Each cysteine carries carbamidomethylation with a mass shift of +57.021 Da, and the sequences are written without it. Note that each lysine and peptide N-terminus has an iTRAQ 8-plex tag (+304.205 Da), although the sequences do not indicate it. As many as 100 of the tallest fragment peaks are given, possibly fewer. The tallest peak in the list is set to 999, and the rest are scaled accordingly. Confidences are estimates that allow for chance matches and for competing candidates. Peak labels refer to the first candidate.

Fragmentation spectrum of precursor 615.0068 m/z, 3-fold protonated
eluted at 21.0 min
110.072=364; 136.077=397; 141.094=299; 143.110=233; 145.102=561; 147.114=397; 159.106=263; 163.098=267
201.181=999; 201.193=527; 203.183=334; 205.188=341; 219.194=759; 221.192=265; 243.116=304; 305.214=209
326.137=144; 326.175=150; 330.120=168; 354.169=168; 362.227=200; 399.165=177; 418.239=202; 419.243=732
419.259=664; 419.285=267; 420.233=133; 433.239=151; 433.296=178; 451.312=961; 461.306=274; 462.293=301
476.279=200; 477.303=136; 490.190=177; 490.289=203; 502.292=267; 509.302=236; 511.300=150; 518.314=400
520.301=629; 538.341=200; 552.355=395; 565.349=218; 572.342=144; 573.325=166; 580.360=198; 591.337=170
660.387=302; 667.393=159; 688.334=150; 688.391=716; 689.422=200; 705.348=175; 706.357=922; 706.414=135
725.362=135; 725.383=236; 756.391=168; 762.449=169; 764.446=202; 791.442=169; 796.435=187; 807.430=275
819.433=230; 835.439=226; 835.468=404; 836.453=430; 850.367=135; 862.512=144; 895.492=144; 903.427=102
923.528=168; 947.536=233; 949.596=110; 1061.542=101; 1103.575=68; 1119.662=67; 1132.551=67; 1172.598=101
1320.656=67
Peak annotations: 451.312 = y1 | 688.391 = b4 | 419.259 = b1 | 520.301 = b2 | 835.468 = b5 | 502.292 = b2-H2O | 725.383 = y3 | 305.214 = cleaved tag | 796.435 = y4 | 895.492 = y5
Proposed sequence: NTPAFLVACNK
Confidence: very strong, 99%
Molecular formula: C68[13C]14H135N21[15N]2O22S
Calculated mass: 1842.0283 Da
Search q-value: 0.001
Precursor neutral mass: 1841.999 Da
Order not shown by the fragments: P3-A4, C9-N10
Likely interfering peptide: NATDLQNAGMSEEELTK, 4+, precursor 615.56. Ions: 490.289 = b2 | 591.337 = b3 | 923.528 = y5 | 1061.542 = b7 | 1320.656 = b10

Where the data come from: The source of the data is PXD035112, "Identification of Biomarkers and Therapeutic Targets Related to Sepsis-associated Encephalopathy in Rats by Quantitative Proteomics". The analysed material came from Rattus norvegicus. Sample details: strain: Sprague-Dawley; material: whole brain tissue; time: 24 h after surgery; mixed groups: cecal ligation and puncture sepsis and sham surgery. The proteins underwent trypsin digestion. The experiment used TripleTOF 5600 as its mass spectrometer.